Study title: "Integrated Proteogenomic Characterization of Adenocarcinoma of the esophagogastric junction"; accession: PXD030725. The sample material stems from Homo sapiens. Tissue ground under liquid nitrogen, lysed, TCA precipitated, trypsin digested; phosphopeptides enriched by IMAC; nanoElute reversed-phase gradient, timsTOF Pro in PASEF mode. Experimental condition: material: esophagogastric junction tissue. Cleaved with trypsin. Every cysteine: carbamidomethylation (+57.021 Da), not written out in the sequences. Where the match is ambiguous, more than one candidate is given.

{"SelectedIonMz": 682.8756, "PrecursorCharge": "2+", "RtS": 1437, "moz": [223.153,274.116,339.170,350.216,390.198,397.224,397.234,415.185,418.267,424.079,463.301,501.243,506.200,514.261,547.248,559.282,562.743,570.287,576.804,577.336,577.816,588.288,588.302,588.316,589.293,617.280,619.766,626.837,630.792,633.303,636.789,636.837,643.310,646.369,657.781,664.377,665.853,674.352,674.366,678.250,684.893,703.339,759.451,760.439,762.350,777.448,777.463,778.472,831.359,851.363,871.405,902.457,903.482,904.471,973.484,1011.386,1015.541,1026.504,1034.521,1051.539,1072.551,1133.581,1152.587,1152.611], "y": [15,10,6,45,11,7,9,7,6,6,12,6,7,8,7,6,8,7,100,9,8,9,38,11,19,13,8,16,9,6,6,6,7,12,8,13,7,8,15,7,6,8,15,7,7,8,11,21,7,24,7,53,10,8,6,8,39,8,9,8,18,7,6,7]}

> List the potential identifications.
1. IVHINSIPTNEK, probability 99%

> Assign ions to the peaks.
y10++ at 576.804 | y8+ at 902.457 | b3+ at 350.216 | y9+ at 1015.541 | y5+ at 588.302 | precursor-NH3++ at 674.366 | b7-H2O+ at 759.451 | b6+ at 664.377 | b6-H2O+ at 646.369 | b4+ at 463.301 | b7+ at 777.463 | y3+ at 390.198 | y5-H2O+ at 570.287 | b7-NH3+ at 760.439 | y10+ at 1152.611

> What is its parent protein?
Synaptopodin-2 (SYNPO2, Q9UMS6), residues 238 to 249.

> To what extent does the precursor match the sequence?
The calculated m/z equals 682.8803; accordingly, the error equals -6.8 ppm.